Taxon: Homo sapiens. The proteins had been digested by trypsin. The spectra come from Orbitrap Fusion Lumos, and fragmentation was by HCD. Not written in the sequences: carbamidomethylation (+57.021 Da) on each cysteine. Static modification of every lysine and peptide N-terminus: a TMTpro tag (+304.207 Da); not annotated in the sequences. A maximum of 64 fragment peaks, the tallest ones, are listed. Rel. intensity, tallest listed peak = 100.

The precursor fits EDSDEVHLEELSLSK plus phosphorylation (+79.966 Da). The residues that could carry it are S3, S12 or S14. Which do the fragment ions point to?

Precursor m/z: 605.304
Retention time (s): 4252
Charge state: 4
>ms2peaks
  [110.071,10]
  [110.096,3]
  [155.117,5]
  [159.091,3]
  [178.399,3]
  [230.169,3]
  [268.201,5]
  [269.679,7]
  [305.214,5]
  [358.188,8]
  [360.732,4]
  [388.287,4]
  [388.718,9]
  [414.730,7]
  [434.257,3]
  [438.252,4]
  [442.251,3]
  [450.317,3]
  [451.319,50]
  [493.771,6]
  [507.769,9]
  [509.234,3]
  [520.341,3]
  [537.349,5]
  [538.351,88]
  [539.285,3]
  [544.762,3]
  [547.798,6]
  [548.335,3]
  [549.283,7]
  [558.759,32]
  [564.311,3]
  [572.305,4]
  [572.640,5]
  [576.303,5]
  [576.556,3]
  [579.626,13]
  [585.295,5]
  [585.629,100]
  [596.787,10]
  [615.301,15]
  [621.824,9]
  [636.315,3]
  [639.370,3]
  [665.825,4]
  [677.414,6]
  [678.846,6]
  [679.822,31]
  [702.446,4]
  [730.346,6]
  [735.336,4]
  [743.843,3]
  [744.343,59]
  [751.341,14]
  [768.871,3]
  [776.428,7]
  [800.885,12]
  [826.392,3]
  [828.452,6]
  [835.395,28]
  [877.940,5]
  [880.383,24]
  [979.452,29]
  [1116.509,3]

Agreement with y2++ at 269.679 and y2 at 538.351 is found for S12 but not for S14. S12, not S3, is consistent with b7++ at 558.759, b9++ at 679.822 and b10++ at 744.343. Site = S12; peptide = EDSDEVHLEELS(ph)LSK.

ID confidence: 99%
Assigned peaks:
538.351: y2
744.343: b10++
451.319: y1
558.759: b7++
679.822: b9++
979.452: b6
835.395: b12-H3PO4++
880.383: b5
615.301: b8++
751.341: b4
800.885: b11++
110.071: H immonium
549.283: b2
269.679: y2++
305.214: intact tag
735.336: b10-H2O++
360.732: y4-H3PO4++
520.341: y2-H2O
1116.509: b7
636.315: b3
509.234: HLEE internal
434.257: b1